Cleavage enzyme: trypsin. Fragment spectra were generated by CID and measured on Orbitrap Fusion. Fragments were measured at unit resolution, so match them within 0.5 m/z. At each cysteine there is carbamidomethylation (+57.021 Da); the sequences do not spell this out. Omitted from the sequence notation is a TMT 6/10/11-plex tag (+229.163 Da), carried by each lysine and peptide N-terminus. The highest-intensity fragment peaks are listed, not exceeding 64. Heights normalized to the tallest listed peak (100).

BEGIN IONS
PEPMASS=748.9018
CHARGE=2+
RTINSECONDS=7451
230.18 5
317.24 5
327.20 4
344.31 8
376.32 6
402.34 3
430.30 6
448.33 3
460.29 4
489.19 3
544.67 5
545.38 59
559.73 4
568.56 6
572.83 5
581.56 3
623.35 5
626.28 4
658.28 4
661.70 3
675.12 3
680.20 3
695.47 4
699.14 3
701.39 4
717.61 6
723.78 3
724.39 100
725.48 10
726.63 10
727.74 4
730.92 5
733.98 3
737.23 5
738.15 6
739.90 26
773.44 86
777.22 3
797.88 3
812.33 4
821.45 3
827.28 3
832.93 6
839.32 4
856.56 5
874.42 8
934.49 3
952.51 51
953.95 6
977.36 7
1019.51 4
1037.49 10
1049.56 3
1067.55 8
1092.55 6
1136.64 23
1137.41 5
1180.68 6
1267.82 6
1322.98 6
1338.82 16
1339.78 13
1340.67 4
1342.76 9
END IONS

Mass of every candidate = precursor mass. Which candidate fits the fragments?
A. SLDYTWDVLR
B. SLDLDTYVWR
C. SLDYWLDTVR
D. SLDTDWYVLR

The answer is B, SLDLDTYVWR.

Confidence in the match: very strong
Peaks accounted for: 317.24 b1, 344.31 y2-NH3, 402.34 a2, 430.30 b2, 460.29 y3, 545.38 b3, 623.35 y4, 658.28 b4, 724.39 y5, 725.48 y5 13C, 739.90 parent-H2O 2+, 773.44 b5, 821.45 y6-H2O, 839.32 y6, 856.56 b6-H2O, 874.42 b6, 934.49 y7-H2O, 952.51 y7, 1019.51 b7-H2O, 1037.49 b7, 1049.56 y8-H2O, 1067.55 y8, 1136.64 b8, 1180.68 y9